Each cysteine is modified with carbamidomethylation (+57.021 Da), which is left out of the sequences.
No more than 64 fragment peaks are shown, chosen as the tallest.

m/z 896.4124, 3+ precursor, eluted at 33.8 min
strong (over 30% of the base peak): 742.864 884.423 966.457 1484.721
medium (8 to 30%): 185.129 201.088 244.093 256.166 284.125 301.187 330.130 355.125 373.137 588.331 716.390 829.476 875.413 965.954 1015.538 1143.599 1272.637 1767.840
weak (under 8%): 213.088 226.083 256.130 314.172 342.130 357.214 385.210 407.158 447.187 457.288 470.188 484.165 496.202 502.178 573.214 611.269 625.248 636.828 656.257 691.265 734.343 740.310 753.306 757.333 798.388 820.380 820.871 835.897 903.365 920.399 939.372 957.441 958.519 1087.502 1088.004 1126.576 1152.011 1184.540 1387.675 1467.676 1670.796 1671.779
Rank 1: ALAEENEYPGEPDEQGEIQMRPGK
Confidence in the match: almost certain
Molecular formula: C113H175N31O43S; Calculated monoisotopic mass: 2686.2181 Da; Precursor error: -1.0 ppm; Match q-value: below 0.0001; From protein: quinol--cytochrome-c reductase (FUG_LOCUS145488, A0A4E9DXK9); Protein's organism: Gibberella zeae; Order taken from the database: A1-L2, N6-E7, G10-E11, P22-K24
Assigned peaks:
185.129  b2
201.088  int. AE
213.088  int. PD
226.083  int. EN-H2O
244.093  int. EN
256.166  b3
284.125  int. PGE
301.187  y3
314.172  int. LAE
330.130  int. AEE
342.130  int. EPD
355.125  int. EEN-H2O
357.214  a4
373.137  int. EEN
385.210  b4
407.158  int. NEY
447.187  int. EYPG
457.288  y4
470.188  int. PDEQ
496.202  int. PGEPD
502.178  int. EENE
588.331  y5
611.269  b6-NH3
625.248  int. PGEPDE
636.828  y11++
656.257  int. PDEQGE
716.390  y6
734.343  y13-NH3++
740.310  b7-NH3
742.864  y13++
757.333  b7
798.388  y14-H2O++
829.476  y7
835.897  y15++
875.413  y16-H2O++
884.423  y16++
920.399  b8
957.441  y17-NH3++
958.519  y8
965.954  y17++
966.457  y17++ isotope
1015.538  y9
1087.502  y19++
1088.004  y19++ isotope
1126.576  y10-NH3
1143.599  y10
1152.011  y20++
1272.637  y11
1387.675  y12
1484.721  y13
1670.796  y15
1767.840  y16

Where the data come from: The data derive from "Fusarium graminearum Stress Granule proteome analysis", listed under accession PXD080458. The sample comes from Fusarium graminearum. Experimental condition: extract: stress granule-enriched fraction. Digested with trypsin. Note that the instrument was Q Exactive.